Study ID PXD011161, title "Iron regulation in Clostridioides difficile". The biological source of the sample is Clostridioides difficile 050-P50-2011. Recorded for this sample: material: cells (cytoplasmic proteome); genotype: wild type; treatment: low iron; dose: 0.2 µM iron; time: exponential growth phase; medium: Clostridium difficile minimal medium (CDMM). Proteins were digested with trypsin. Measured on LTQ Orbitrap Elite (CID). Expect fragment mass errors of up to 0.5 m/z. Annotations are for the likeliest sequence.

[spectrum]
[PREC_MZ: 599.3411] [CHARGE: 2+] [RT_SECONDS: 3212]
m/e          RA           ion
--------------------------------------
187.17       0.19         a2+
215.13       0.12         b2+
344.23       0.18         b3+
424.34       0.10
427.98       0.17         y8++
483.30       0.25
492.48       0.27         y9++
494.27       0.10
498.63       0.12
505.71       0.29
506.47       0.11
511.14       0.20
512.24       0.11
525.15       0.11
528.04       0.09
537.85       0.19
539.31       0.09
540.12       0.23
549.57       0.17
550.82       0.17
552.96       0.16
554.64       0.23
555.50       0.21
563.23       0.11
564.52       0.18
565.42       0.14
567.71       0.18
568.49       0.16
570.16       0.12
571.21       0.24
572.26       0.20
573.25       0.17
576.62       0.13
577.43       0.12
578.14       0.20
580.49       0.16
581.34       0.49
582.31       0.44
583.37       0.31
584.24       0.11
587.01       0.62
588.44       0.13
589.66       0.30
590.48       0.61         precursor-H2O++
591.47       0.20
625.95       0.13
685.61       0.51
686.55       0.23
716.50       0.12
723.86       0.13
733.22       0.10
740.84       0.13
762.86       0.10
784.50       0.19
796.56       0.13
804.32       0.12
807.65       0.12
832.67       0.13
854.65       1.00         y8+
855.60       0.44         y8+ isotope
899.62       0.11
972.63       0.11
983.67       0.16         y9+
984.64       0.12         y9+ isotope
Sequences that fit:
* DVEPGEIIVVK	favoured
Observed mass: 1196.668 Da